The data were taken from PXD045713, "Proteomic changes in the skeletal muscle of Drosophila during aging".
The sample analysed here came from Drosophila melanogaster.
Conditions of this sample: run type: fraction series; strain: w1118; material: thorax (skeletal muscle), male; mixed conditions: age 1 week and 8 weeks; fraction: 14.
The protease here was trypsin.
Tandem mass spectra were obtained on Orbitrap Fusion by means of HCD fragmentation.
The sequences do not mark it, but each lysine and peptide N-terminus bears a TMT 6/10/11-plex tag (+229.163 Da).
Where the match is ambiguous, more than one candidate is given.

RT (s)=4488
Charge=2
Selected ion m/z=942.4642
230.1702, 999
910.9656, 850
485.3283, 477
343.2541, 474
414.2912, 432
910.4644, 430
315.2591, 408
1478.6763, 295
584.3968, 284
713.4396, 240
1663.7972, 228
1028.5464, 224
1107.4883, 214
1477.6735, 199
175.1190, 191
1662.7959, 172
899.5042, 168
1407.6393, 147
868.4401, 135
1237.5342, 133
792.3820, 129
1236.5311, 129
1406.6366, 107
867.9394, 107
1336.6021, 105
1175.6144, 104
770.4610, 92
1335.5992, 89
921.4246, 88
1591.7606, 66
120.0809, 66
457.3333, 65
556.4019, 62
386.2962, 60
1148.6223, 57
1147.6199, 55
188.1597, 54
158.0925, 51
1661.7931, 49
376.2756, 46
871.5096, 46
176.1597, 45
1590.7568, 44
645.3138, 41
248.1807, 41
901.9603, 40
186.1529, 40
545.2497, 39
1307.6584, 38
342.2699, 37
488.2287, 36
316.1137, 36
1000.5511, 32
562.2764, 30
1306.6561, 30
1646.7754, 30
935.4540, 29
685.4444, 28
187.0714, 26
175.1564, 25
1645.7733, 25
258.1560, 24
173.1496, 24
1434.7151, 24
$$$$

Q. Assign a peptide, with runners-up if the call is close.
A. IAAVEGEEFM(ox)QQMR
Chance of being right: 90%
Could also be: IAAVEGEEFMQQM(ox)R, probability 5%
Localization is not certain.

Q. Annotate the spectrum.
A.
Imm-F	120.0809
y1-NH3	158.0925
y1	175.1190
tag ion	230.1702
a1	315.2591
internal EGE	316.1137
b1	343.2541
a2	386.2962
b2	414.2912
a3	457.3333
b3	485.3283
y4-NH3	545.2497
a4	556.4019
y4	562.2764
b4	584.3968
y5-CH4SO	645.3138
a5	685.4444
b5	713.4396
b6	770.4610
y6-CH4SO	792.3820
a7	871.5096
b7	899.5042
prec-CH4SO^2	910.4644
prec-CH4SO^2 13C	910.9656
y7-CH4SO	921.4246
a8	1000.5511
b8	1028.5464
y9-CH4SO	1107.4883
a9	1147.6199
a9 13C	1148.6223
b9	1175.6144
y10-CH4SO	1236.5311
y10-CH4SO 13C	1237.5342
y11-CH4SO	1335.5992
y11-CH4SO 13C	1336.6021
y12-CH4SO	1406.6366
y12-CH4SO 13C	1407.6393
y13-CH4SO	1477.6735
y13-CH4SO 13C	1478.6763

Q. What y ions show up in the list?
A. y1 and y4.

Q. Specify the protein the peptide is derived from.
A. Stretchin-Mlck, isoform R (Strn-Mlck, A1ZA73), residues 416 to 429.